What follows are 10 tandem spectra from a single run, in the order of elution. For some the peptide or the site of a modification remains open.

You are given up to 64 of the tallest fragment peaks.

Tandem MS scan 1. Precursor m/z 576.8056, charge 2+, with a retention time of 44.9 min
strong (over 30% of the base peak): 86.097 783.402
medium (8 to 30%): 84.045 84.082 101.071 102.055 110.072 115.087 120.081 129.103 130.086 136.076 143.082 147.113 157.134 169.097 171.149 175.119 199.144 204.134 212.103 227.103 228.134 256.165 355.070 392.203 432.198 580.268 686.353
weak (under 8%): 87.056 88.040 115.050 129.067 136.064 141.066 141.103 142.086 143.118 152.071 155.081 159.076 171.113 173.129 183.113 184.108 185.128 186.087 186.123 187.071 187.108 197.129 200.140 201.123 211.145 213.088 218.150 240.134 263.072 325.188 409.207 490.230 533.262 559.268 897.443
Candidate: AAINPPVNGN[Deamidated]GK - 0.80 or AAINPPVN[Deamidated]GNGK - 0.15
Assignments (best match): imm K-NH3 84.082, imm L/I 86.097, imm N 87.056, a2 115.087, y1-H2O 129.103, y1-NH3 130.086, b2 143.082, y1 147.113, internal AI-CO 157.134, internal NP-CO 184.108, internal AI 185.128, y2-H2O 186.123, y2-NH3 187.108, internal PV 197.129, internal IN-CO 200.140, y2 204.134, internal NP 212.103, internal IN 228.134, b3 256.165, internal INP 325.188, y8 2+ 392.203, y5 490.230, y7 686.353, y8 783.402, y9 897.443

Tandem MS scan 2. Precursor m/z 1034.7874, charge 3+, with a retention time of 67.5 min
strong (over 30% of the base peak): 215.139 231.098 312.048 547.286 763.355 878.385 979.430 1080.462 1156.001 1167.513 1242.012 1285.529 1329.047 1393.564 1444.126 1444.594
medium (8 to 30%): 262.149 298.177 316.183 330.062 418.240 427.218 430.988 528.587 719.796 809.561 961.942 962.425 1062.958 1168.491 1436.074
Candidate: TLTESSGDGESDRYATTYSTTDTDEGVSR picked at isotope +1 - 0.99
Backbone bonds with an ion: 16 of 28
Assignments: b2 215.139, internal TE 231.098, y2 262.149, b3-H2O 298.177, b3 316.183, y4 418.240, b4-H2O 427.218, y5 547.286, y7 763.355, y8 878.385, y17 2+ 961.942, y9 979.430, y19 2+ 1062.958, y10 1080.462, y21 2+ 1156.001, y11 1167.513, y23 2+ 1242.012, y24 2+ 1285.529, y25 2+ 1329.047, y26 2+ 1393.564, y27 2+ 1444.126

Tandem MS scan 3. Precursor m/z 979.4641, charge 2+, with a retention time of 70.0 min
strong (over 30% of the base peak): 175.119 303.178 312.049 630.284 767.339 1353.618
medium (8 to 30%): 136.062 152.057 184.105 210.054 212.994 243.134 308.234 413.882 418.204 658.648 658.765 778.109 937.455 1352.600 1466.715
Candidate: IETM[Oxidation]LGDSGVAVHPDDQR picked at isotope +2 - 0.90
Backbone bonds with an ion: 7 of 17
Assignments: y1 175.119, b2 243.134, y2 303.178, y3 418.204, y5 630.284, y6 767.339, y8 937.455

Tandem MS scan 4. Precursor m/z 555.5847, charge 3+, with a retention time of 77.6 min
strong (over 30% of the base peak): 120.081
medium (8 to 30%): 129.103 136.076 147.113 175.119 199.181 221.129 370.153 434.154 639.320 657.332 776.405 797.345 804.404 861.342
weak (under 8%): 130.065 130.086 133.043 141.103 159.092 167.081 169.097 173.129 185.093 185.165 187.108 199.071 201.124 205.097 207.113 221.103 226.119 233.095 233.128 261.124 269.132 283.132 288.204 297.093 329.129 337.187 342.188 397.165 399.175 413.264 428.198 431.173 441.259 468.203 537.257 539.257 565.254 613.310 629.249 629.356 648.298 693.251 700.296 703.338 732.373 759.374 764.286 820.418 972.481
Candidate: RANVDTFPAC[Carbamidomethyl]VHM[Oxidation]M - 0.65 or RANVDTFPAC[Carbamidomethyl]VHMM[Oxidation] - 0.35
Assignments (best match): imm F 120.081, imm C(cam) 133.043, internal PA-CO 141.103, internal PA 169.097, b4 2+ 221.129, y2-CH4SO 233.095, y2 297.093, internal PAC[Carbamidomethyl] 329.129, b3 342.188, y3-CH4SO 370.153, internal C[Carbamidomethyl]VH 397.165, y7-CH4SO 2+ 399.175, a4 413.264, internal PAC[Carbamidomethyl]V 428.198, y7 2+ 431.173, y3 434.154, b4 441.259, internal AC[Carbamidomethyl]VH 468.203, b5-NH3 539.257, internal PAC[Carbamidomethyl]VH 565.254, y5-CH4SO 629.249, b6-H2O 639.320, b6 657.332, y5 693.251, y6 764.286, a7 776.405, y7-CH4SO 797.345, b7 804.404, y7 861.342, b9 972.481

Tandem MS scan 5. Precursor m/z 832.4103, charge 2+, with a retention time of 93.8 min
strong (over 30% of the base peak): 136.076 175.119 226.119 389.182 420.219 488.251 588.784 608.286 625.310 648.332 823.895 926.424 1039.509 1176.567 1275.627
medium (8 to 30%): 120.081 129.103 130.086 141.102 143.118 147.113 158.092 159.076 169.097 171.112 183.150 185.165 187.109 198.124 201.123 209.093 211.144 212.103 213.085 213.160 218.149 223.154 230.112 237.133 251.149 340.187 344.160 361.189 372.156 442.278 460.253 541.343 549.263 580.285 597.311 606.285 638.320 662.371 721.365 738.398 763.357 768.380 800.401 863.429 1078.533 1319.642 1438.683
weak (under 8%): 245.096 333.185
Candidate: no reliable match

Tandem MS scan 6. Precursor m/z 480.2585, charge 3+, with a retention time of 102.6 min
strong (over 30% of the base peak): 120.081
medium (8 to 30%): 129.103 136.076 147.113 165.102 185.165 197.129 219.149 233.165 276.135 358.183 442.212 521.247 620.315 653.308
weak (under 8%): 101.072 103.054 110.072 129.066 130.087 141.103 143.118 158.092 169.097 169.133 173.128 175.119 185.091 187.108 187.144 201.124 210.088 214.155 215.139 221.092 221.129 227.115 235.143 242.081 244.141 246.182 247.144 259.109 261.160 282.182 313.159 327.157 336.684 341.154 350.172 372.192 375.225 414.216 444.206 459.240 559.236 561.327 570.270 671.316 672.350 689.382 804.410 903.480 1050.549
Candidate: FQIFVDQK[Carboxymethyl]EVK - 0.75
Assignments: imm Q 101.072, imm F 120.081, y1-H2O 129.103, y1-NH3 130.087, y1 147.113, y2 246.182, b2-NH3 259.109, b2 276.135, y5-NH3 2+ 336.684, b3-NH3 372.192, y3 375.225, internal QK[Carboxymethyl]E 444.206, internal DQK[Carboxymethyl]E 559.236, y4 561.327, y5 689.382, y6 804.410, y7 903.480, y8 1050.549

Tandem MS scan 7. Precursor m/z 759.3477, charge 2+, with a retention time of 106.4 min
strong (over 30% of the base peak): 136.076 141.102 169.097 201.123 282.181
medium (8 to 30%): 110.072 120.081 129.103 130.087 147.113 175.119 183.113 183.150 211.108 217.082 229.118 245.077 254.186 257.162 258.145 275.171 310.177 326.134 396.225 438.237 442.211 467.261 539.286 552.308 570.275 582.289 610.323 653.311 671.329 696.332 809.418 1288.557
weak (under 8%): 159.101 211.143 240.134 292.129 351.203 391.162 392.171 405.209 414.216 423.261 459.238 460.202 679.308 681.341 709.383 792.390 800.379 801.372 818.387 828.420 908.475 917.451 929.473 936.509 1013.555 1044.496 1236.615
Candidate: EVDEDTFEEIYK picked at isotope +1 - 0.90
Backbone bonds with an ion: 9 of 11
Assignments: imm F 120.081, y1-H2O 129.103, y1-NH3 130.087, imm Y 136.076, y1 147.113, a2 201.123, b2-H2O 211.108, b2 229.118, y2 310.177, b3-H2O 326.134, y3 423.261, y4 552.308, y5 681.341, y6 828.420, y7 929.473, y8 1044.496, y10 1288.557

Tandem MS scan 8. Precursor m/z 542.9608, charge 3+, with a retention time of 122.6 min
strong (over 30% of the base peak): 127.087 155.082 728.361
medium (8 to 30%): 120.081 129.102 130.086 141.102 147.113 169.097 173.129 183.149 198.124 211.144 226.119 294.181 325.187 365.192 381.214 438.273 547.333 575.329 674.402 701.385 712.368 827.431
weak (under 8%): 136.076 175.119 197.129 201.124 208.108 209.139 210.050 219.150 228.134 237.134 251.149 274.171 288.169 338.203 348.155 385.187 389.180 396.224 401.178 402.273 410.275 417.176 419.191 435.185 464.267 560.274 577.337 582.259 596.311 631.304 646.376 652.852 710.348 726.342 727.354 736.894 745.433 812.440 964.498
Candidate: unassigned

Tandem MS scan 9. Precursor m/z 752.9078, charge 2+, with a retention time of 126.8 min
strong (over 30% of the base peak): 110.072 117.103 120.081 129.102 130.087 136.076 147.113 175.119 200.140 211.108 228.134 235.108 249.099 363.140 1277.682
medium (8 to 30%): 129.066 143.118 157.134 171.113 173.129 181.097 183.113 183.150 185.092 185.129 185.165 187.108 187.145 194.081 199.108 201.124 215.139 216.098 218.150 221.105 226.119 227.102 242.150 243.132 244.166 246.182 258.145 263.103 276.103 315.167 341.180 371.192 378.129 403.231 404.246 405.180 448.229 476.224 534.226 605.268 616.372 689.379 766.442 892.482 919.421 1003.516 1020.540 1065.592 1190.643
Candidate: VQSGIQM[Dioxidation]LQEIVK - 0.90
Backbone bonds with an ion: 7 of 12
Assignments: y1-H2O 129.102, y1-NH3 130.087, y1 147.113, a2 200.140, b2-NH3 211.108, b2 228.134, y2 246.182, internal SGI 258.145, b3 315.167, internal LQE 371.192, internal IQM[Dioxidation] 405.180, internal M[Dioxidation]LQE 534.226, y5 616.372, y7 892.482, y8-NH3 1003.516, y8 1020.540, y10 1190.643, y11 1277.682

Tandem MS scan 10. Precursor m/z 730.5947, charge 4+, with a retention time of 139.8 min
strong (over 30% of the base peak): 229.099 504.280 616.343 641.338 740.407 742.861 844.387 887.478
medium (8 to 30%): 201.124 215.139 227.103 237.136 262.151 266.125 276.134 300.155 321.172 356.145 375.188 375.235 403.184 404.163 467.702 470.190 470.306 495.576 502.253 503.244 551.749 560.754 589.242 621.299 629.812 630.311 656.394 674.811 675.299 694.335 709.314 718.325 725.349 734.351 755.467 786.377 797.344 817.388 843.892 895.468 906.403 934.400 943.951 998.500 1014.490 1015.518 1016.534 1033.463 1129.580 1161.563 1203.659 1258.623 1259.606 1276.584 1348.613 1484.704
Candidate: C[Pyro-carbamidomethyl]LFQGAHHVSIDSPEENQFVHELSR - 0.70
Assignments: internal SI 201.124, internal PE 227.103, a2 229.099, internal HV 237.136, y2 262.151, internal GAH 266.125, internal FQ 276.134, y5 2+ 321.172, internal PEE 356.145, y3 375.235, internal GAHH 403.184, b3 404.163, b8 2+ 467.702, internal PEEN 470.190, y12 3+ 495.576, y4 504.280, b10-H2O 2+ 551.749, b10 2+ 560.754, b5 589.242, y10-NH3 2+ 621.299, y10 2+ 629.812, y10 2+ isotope 630.311, y5 641.338, b12 2+ 674.811, y11 2+ 694.335, b13-H2O 2+ 709.314, b13 2+ 718.325, y12-NH3 2+ 734.351, y6 740.407, y12 2+ 742.861, y13 2+ 786.377, b7 797.344, y14 2+ 843.892, y7 887.478, a8 906.403, b8 934.400, y16 2+ 943.951, y8-NH3 998.500, b9 1033.463, y9 1129.580, y10 1258.623, b12 1348.613, y12 1484.704

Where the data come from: The study covers Caenorhabditis elegans and Homo sapiens. Proteins were proteolysed with trypsin. Recorded with HCD fragmentation (instrument: Q Exactive HF).